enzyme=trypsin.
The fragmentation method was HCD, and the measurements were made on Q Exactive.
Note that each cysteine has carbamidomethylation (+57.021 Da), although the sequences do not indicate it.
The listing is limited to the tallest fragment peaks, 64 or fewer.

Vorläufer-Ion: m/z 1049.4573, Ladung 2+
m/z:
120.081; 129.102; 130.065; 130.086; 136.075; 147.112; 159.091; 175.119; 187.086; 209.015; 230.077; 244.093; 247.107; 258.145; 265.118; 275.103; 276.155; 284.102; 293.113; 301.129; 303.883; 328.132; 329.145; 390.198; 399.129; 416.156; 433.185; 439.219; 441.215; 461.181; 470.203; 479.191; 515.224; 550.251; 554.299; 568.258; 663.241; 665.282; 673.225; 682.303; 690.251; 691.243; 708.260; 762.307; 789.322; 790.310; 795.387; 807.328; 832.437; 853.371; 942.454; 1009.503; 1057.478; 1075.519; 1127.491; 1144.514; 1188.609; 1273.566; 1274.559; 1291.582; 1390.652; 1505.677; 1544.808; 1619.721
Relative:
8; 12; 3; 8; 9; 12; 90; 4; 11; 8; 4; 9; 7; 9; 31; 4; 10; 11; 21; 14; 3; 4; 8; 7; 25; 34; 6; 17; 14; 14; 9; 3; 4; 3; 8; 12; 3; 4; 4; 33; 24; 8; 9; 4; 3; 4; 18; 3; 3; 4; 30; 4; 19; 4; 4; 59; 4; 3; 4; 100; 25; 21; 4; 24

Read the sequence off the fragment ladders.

The uncharged mass of the precursor at m/z 1049.4573 (2+) is 2096.900 Da.

Starting from water plus a proton (19.018), the y series reads from the C-terminus:
y1 147.112: +128.094 = K
y2 276.155: +129.043 = E
y3 439.219: +163.064 = Y
y4 568.258: +129.039 = E
y5 682.303: +114.045 = N
y6 795.387: +113.084 = L/I
y7 942.454: +147.067 = F
y8 1057.478: +115.024 = D
y9 1144.514: +87.036 = S
y10 1291.582: +147.068 = F
y11 1390.652: +99.070 = V
y12 1505.677: +115.025 = D
y13 1619.721: +114.044 = N
Beyond the last y ion, up to the whole peptide (MH+): 478.19 = a gap of unknown composition

The b series goes from the N-terminus, and its starting value is a proton (1.007):
b2 293.113: +292.106 = a gap that may be E + Y (this step gives no order)
b3 479.191: +186.078 = W
b5 708.260: +229.069 = a gap that may be D + N (this step gives no order)
b6 807.328: +99.068 = V

That gives <292.106>WNDVFSDFLNEYEK; these steps do not settle the rest. Leu and Ile weigh the same, so both are written L.

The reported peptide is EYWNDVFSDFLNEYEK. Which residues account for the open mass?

Gap 292.106 -> EY (292.106)
The whole peptide comes to 2096.900 Da, against 2096.900 measured.

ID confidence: 0.99
Assignments: 1291.58 [y10], 159.09 [imm(W)], 1144.51 [y9], 416.16 [int WND], 682.30 [y5], 265.12 [a2], 942.45 [y7], 1390.65 [y11], 1619.72 [y13], 690.25 [b5-H2O], 293.11 [b2], 1505.68 [y12], 1057.48 [y8], 795.39 [y6], 439.22 [y3], 461.18 [b3-H2O], 301.13 [int WN], 147.11 [y1], 568.26 [y4], 129.10 [y1-H2O], 276.16 [y2], 708.26 [b5], 244.09 [int NE], 258.15 [y2-H2O], 136.08 [imm(Y)], 120.08 [imm(F)], 130.09 [y1-NH3], 329.15 [int NDV], 665.28 [y5-NH3], 230.08 [int ND], 1127.49 [y9-NH3], 790.31 [b6-NH3], 275.10 [b2-H2O], 515.22 [int WNDV], 1274.56 [y10-NH3], 807.33 [b6], 789.32 [b6-H2O], 550.25 [y4-H2O], 1273.57 [y10-H2O], 479.19 [b3]